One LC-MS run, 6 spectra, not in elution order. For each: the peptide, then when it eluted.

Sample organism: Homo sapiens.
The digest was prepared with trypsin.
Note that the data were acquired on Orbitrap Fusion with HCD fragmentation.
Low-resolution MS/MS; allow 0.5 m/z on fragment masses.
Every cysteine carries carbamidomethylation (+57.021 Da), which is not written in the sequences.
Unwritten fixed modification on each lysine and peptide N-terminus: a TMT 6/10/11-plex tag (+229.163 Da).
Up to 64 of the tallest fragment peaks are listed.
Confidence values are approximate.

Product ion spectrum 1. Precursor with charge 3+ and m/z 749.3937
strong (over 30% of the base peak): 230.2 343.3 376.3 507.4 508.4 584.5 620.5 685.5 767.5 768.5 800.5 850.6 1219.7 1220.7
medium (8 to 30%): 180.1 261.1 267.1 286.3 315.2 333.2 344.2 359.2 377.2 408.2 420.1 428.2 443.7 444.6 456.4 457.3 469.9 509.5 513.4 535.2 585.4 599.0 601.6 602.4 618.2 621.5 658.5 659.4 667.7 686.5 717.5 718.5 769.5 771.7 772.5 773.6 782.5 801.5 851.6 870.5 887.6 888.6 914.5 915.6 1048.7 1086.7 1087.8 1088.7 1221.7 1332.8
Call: IIGATDSCGDLM[Oxidation]FLMK
Estimated probability: 99%
Marked peaks:
- a1, 315.2
- b1, 343.3
- y1, 376.3
- y1 13C, 377.2
- b2, 456.4
- b2 13C, 457.3
- y2, 507.4
- y2 13C, 508.4
- b3, 513.4
- b4, 584.5
- b4 13C, 585.4
- b10-H2O²⁺, 601.6
- y3-H2O, 602.4
- y3, 620.5
- y3 13C, 621.5
- b5, 685.5
- b5 13C, 686.5
- y4, 767.5
- a6 or y11-H2O²⁺, 772.5
- b6-H2O, 782.5
- b6, 800.5
- b6 13C, 801.5
- b7, 887.6
- b7 13C, 888.6
- y5, 914.5
- b10, 1219.7
- b11, 1332.8
Eluted at 120.2 min

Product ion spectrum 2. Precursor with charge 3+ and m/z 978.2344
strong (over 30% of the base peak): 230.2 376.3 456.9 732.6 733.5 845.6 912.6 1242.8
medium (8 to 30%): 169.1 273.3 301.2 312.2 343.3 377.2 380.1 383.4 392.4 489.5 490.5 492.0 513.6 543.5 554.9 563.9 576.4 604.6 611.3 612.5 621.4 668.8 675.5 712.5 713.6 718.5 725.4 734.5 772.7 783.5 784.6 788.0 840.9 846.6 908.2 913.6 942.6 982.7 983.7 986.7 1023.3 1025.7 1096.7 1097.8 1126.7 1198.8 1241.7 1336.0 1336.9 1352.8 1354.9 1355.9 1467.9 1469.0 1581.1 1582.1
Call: APVNTAELTDLLIQQNHIGSVIK
Estimated probability: 99%
Marked peaks:
- a1, 273.3
- b1, 301.2
- y1, 376.3
- y1 13C, 377.2
- b6²⁺, 392.4
- b7²⁺, 456.9
- y2, 489.5
- y2 13C, 490.5
- y7²⁺, 492.0
- b4, 611.3
- y4, 675.5
- b5, 712.5
- y5, 732.6
- b6, 783.5
- y6, 845.6
- b7, 912.6
- b7 13C, 913.6
- y7, 982.7
- y7 13C, 983.7
- b8, 1025.7
- y8, 1096.7
- y8 13C, 1097.8
- b9, 1126.7
- b10, 1241.7
- y10, 1352.8
- b11, 1354.9
- b11 13C, 1355.9
- b12, 1467.9
- b12 13C, 1469.0
Eluted at 122.4 min

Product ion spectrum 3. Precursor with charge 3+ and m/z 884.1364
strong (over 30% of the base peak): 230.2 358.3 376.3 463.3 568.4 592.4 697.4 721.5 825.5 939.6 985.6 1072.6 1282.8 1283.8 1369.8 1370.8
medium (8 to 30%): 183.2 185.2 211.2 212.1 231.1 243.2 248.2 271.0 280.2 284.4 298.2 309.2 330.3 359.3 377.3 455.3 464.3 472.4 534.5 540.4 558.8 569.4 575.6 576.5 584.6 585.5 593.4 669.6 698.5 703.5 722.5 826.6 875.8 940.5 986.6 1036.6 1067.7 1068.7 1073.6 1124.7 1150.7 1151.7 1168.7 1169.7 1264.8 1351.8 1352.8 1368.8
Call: QPLEQNQTISPLSTYEESK
Estimated probability: 99%
Marked peaks:
- a1, 330.3
- b1, 358.3
- y1, 376.3
- y1 13C, 377.3
- b2, 455.3
- y2, 463.3
- y2 13C, 464.3
- b7²⁺, 534.5
- a3, 540.4
- b3, 568.4
- b3 13C, 569.4
- y3, 592.4
- y3 13C, 593.4
- b4, 697.4
- b4 13C, 698.5
- y4-H2O, 703.5
- y4, 721.5
- y4 13C, 722.5
- b5, 825.5
- b5 13C, 826.6
- b6, 939.6
- y6, 985.6
- y6 13C, 986.6
- b7, 1067.7
- b7 13C, 1068.7
- y7, 1072.6
- y7 13C, 1073.6
- b8-H2O, 1150.7
- b8, 1168.7
- b8 13C, 1169.7
- y9-H2O or b9-NH3, 1264.8
- y9, 1282.8
- y9 13C, 1283.8
- y10-H2O or b10-NH3, 1351.8
- y10-NH3, 1352.8
- b10, 1368.8
- y10, 1369.8
- y10 13C, 1370.8
Eluted at 77.5 min

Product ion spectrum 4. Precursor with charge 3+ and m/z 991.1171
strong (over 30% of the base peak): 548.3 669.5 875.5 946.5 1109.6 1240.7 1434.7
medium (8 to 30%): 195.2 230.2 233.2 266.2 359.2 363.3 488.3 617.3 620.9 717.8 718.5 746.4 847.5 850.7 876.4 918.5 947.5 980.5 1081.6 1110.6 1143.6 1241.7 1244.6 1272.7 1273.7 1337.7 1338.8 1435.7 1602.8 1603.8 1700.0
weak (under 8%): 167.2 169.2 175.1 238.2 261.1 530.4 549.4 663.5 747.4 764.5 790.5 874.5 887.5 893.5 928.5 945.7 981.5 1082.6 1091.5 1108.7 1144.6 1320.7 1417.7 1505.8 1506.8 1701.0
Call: EEEEEAYYPPAPPPYSETDSQASR
Estimated probability: 99%
Marked peaks:
- y3²⁺, 167.2
- y1, 175.1
- b1, 359.2
- b2, 488.3
- y5-H2O, 530.4
- y5, 548.3
- y5 13C, 549.4
- b3, 617.3
- y11²⁺, 620.9
- y6, 663.5
- y12²⁺, 669.5
- y13²⁺, 717.8
- b4, 746.4
- y7, 764.5
- a5, 847.5
- y16²⁺, 850.7
- b5, 875.5
- y8, 893.5
- a6, 918.5
- b6-H2O, 928.5
- b6, 946.5
- b6 13C, 947.5
- y9, 980.5
- y9 13C, 981.5
- a7, 1081.6
- b7-H2O, 1091.5
- b7, 1109.6
- b7 13C, 1110.6
- y10, 1143.6
- y10 13C, 1144.6
- y11, 1240.7
- y11 13C, 1241.7
- a8, 1244.6
- b8, 1272.7
- b8 13C, 1273.7
- y12, 1337.7
- y12 13C, 1338.8
- y13-NH3, 1417.7
- y13, 1434.7
- y13 13C, 1435.7
- y14, 1505.8
- y14 13C, 1506.8
- y15, 1602.8
- y15 13C, 1603.8
- y16, 1700.0
- y16 13C, 1701.0
Eluted at 65.1 min

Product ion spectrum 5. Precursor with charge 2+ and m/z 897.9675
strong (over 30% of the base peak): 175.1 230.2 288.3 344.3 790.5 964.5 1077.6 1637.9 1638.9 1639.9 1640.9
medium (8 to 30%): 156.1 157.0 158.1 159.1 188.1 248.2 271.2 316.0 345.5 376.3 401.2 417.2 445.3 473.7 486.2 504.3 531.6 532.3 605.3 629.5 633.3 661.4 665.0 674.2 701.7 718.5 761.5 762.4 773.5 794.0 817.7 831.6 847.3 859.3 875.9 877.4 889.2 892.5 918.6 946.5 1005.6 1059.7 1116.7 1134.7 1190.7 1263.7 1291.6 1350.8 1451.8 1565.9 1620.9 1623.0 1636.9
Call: NTSEESSLLTSELR
Estimated probability: 99%
Marked peaks:
- y1-NH3, 158.1
- y1, 175.1
- y2-NH3, 271.2
- y2, 288.3
- b1, 344.3
- y3 or a2, 417.2
- b2, 445.3
- y4, 504.3
- b3, 532.3
- y5, 605.3
- a4, 633.3
- b4, 661.4
- y6, 718.5
- a5, 762.4
- b5-NH3, 773.5
- b5, 790.5
- y7, 831.6
- b6, 877.4
- precursor-H2O²⁺, 889.2
- y8, 918.6
- b7-H2O, 946.5
- b7, 964.5
- y9, 1005.6
- b8-H2O, 1059.7
- b8, 1077.6
- y10, 1134.7
- b9, 1190.7
- y11, 1263.7
- b10, 1291.6
- y12, 1350.8
- y13, 1451.8
- b13, 1620.9
Eluted at 60.9 min

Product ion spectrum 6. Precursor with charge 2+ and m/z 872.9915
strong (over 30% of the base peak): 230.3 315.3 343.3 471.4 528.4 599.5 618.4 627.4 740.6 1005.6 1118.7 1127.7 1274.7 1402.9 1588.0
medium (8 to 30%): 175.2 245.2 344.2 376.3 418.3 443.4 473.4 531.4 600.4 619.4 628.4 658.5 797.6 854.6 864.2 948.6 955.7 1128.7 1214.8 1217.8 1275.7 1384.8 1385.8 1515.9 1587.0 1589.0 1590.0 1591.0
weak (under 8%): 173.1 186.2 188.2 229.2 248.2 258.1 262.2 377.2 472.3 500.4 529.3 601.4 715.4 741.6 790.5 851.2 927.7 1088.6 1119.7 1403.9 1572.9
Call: LQGVLGGTGDSLGVSR
Estimated probability: 99%
Marked peaks:
- y1, 175.2
- y2-NH3, 245.2
- y2, 262.2
- a1, 315.3
- b1, 343.3
- y4, 418.3
- a2, 443.4
- b2, 471.4
- b2 13C, 472.3
- a3, 500.4
- b3, 528.4
- b3 13C, 529.3
- y5, 531.4
- a4, 599.5
- y6, 618.4
- y6 13C, 619.4
- b4, 627.4
- b4 13C, 628.4
- y7-H2O, 715.4
- b5, 740.6
- b5 13C, 741.6
- y8, 790.5
- b6, 797.6
- b7, 854.6
- precursor-H2O²⁺, 864.2
- a8, 927.7
- y10, 948.6
- b8, 955.7
- y11, 1005.6
- y12, 1118.7
- y12 13C, 1119.7
- b10, 1127.7
- b10 13C, 1128.7
- b11, 1214.8
- y13, 1217.8
- y14, 1274.7
- y14 13C, 1275.7
- b13, 1384.8
- y15, 1402.9
- y15 13C, 1403.9
Eluted at 75.3 min